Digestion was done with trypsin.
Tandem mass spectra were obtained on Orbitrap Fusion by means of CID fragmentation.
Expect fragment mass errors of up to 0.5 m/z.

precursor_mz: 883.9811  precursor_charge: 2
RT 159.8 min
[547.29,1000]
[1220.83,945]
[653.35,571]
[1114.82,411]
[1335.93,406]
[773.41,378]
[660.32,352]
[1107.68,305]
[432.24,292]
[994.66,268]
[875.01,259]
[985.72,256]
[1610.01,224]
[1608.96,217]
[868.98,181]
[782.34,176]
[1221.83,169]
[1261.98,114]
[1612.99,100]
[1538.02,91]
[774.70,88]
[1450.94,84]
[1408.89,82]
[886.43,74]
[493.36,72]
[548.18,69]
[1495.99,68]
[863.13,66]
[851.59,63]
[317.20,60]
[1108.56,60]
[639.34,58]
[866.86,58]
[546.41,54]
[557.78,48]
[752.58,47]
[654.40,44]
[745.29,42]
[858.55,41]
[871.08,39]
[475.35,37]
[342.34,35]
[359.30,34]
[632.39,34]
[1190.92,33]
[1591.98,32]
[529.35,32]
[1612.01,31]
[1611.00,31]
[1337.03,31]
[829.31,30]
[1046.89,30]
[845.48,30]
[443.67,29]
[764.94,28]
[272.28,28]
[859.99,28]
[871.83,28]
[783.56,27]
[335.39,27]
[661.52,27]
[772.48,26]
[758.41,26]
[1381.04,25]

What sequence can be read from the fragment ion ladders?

From precursor m/z 883.9811 and charge 2+, the neutral mass comes to 1765.948 Da.

The y ladder begins at 19.018 (water plus a proton) and is read from the C-terminus:
y2 272.28: +253.26 = perhaps P + R (order unknown)
y3 359.30: +87.02 = S
y5 653.35: +294.05 = perhaps F + F, or F + M(+15.99), or M + Y, or M(+15.99) + M(+15.99) (order unknown)
y6 782.34: +128.99 = E
y8 994.66: +212.32 = perhaps D + P, or L/I + V (order unknown)
y9 1107.68: +113.02 = L/I
y10 1220.83: +113.15 = L/I
y11 1335.93: +115.10 = D
y12 1450.94: +115.01 = D
Subtracting the last y ion from MH+: 316.01 = S with the terminal +229.16

Reading the b ions from the N-terminus, with a proton (1.007) as the start:
b1 317.20: +316.19 = S with the terminal +229.16
b2 432.24: +115.04 = D
b3 547.29: +115.05 = D
b4 660.32: +113.03 = L/I
b5 773.41: +113.09 = L/I
b6 886.43: +113.02 = L/I
b7 985.72: +99.29 = V
b8 1114.82: +129.10 = E
b9 1261.98: +147.16 = F
b10 1408.89: +146.91 = F
b11 1495.99: +87.10 = S
Subtracting water and the last b ion from MH+: 252.95 = perhaps P + R (order unknown)

Partial sequence: (+229.16)-SDDLLLVEFFS{253.26}. L = Leu or Ile.

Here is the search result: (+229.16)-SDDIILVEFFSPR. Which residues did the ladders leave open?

The gap of 253.26 is PR, calculated 253.154.
The whole peptide comes to 1765.945 Da, against 1765.948 measured.

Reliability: confident
Annotation: 272.28 y2, 317.20 b1, 342.34 y3-NH3, 359.30 y3, 432.24 b2, 529.35 b3-H2O, 547.29 b3, 548.18 b3 iso1, 632.39 a4, 653.35 y5, 654.40 y5 iso1, 660.32 b4, 661.52 b4 iso1, 773.41 b5, 782.34 y6, 858.55 a6, 875.01 precursor-H2O 2+, 886.43 b6, 985.72 b7, 994.66 y8, 1107.68 y9, 1108.56 y9 iso1, 1114.82 b8, 1220.83 y10, 1221.83 y10 iso1, 1261.98 b9, 1335.93 y11, 1337.03 y11 iso1, 1408.89 b10, 1450.94 y12, 1495.99 b11